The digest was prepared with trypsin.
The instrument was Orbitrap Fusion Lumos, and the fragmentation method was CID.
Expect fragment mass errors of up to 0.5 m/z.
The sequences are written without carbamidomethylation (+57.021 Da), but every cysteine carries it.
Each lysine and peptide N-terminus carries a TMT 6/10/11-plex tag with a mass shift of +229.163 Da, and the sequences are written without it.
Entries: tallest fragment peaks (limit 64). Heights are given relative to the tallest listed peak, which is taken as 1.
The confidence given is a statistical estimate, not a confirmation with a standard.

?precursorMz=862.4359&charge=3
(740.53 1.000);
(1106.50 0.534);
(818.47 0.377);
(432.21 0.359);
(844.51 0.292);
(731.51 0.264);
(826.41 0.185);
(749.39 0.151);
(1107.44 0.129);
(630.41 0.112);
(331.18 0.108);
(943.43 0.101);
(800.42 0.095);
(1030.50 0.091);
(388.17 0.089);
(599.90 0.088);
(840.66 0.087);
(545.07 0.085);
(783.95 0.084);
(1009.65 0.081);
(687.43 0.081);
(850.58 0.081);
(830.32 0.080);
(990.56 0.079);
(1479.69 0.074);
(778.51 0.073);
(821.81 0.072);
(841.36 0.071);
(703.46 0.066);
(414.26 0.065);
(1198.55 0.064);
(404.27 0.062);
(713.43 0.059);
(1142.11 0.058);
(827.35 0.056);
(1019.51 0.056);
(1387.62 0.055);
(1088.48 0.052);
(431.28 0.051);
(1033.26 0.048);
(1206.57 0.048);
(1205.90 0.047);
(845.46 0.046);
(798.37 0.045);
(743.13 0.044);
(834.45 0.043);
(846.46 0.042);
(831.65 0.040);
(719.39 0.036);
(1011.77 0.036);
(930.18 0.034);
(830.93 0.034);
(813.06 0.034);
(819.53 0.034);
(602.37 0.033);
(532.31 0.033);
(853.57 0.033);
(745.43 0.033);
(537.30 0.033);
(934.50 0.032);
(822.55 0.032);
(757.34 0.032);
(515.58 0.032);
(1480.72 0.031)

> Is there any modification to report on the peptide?
The answer is no.

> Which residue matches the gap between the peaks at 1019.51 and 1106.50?
The observed gap, 86.99, agrees with the residue mass of serine (S), 87.03.

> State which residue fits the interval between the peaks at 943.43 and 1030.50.
Spacing 87.07 -> serine (S), residue mass 87.03.

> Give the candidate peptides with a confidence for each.
AAPTTSSSSSPPSPASPTSLNQGAR
Assignment confidence: confident, 99%

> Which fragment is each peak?
431.28: y(4) | 745.43: y(7) +SLN | 943.43: y(9) +PT | 1030.50: y(10) +S | 1198.55: y(12) +PA | 599.90: y(12)^2 | 1479.69: y(15) +PPS | 740.53: y(15)^2 | 783.95: y(16)^2 +S | 1019.51: b(9) | 1106.50: b(10) +S | 1387.62: b(13) +PPS | 778.51: b(15)^2 +PA | 821.81: b(16)^2 +S | 1142.11: b(22)^2 | 731.51: y(15)-H2O^2 | 818.47: y(17)-H2O^2 | 1088.48: b(10)-H2O | 1480.72: y(15)+i

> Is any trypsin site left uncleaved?
Zero.

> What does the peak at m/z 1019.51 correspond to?
The m/z 1019.51 peak is b(9), meaning the first 9 residues (AAPTTSSSS), charge 1+.

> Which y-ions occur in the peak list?
y4, y7, y9, y10, y12, y15 and y16.